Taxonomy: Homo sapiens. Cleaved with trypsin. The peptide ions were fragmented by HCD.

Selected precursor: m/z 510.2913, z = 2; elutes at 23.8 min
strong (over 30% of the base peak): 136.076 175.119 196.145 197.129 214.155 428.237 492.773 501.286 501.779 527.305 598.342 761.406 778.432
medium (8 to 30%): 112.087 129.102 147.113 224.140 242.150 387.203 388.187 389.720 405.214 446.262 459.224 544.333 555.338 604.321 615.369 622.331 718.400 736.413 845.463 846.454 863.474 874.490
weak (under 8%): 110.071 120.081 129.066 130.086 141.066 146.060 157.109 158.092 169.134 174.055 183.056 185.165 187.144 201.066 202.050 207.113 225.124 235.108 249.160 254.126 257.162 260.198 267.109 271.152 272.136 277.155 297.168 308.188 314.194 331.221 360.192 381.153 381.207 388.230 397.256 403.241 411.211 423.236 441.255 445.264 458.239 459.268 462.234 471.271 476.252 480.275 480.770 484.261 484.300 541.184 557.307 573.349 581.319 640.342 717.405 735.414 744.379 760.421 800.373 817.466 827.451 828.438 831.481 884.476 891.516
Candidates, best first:
1. QLYAVNRR (99%)
Modified residues: none
Molecular formula: C44H74N16O12
Precursor mass error: +0.8 ppm
Share of listed intensity explained: 70%
Bond coverage: 7 of 7
Source protein: Fetal and adult testis-expressed transcript protein (FATE1, Q969F0)
Protein positions: 140-147
Protein's organism: Homo sapiens
Measured neutral mass: 1018.568 Da
Order taken from the database: none
Peaks accounted for: [(112.087, "imm(R-NH3)"), (136.076, "imm(Y)"), (157.109, "y1-H2O"), (158.092, "y1-NH3"), (175.119, "y1"), (207.113, "YA-CO internal"), (214.155, "a2"), (224.140, "b2-H2O"), (225.124, "b2-NH3"), (235.108, "YA internal"), (242.150, "b2"), (249.160, "LY-CO internal"), (271.152, "NR internal"), (277.155, "LY internal"), (308.188, "y5++"), (314.194, "y2-NH3"), (331.221, "y2"), (381.207, "y6-NH3++"), (387.203, "b3-H2O"), (388.187, "b3-NH3"), (389.720, "y6++"), (405.214, "b3"), (423.236, "b7++"), (428.237, "y3-NH3"), (441.255, "AVNR internal"), (445.264, "y3"), (446.262, "y7++"), (458.239, "b4-H2O"), (459.224, "b4-NH3"), (476.252, "b4"), (501.286, "p-H2O++"), (501.779, "p-NH3++"), (527.305, "y4-NH3"), (544.333, "y4"), (557.307, "b5-H2O"), (598.342, "y5-NH3"), (615.369, "y5"), (761.406, "y6-NH3"), (778.432, "y6"), (817.466, "a7"), (827.451, "b7-H2O"), (828.438, "b7-NH3"), (845.463, "b7"), (874.490, "y7-NH3"), (891.516, "y7")]